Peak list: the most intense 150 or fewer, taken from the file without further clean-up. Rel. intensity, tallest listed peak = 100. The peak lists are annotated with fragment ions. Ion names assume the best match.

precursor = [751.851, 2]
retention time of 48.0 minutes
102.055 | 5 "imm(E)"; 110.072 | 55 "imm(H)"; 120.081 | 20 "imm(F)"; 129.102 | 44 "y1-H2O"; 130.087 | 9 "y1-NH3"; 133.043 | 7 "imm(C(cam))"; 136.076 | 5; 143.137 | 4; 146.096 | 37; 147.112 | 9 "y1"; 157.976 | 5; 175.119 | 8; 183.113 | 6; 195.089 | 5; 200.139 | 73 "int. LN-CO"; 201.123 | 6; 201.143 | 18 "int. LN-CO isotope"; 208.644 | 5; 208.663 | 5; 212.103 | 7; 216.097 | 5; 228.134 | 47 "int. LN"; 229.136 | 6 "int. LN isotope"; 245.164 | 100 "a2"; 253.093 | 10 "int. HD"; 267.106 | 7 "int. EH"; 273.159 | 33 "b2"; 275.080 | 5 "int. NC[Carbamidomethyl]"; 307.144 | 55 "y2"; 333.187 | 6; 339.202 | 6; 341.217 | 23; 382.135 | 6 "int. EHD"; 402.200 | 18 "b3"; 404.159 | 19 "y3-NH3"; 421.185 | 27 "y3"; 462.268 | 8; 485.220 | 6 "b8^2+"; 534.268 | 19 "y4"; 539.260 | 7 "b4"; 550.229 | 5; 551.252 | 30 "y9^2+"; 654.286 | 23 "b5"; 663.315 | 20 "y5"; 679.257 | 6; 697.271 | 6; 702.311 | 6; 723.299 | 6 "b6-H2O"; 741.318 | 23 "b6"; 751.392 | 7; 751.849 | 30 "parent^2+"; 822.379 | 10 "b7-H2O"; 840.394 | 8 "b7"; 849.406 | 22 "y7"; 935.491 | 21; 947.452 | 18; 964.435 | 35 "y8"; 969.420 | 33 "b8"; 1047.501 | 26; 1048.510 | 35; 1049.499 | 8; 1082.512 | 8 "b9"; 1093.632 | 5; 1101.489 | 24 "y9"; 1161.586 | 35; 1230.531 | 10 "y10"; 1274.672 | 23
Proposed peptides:
1. [Delta:H(2)C(2)]-VFEHDSVELNC[Carbamidomethyl]K (80%)
2. something unlisted (20%)
Observed mass: 1501.687 Da

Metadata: Sample origin: Homo sapiens. Experimental condition: run type: fraction series; material: kidney cortex biopsy, pooled; fraction: gel slice 17. Protein digestion was performed with trypsin. The instrument in this experiment was Q Exactive HF.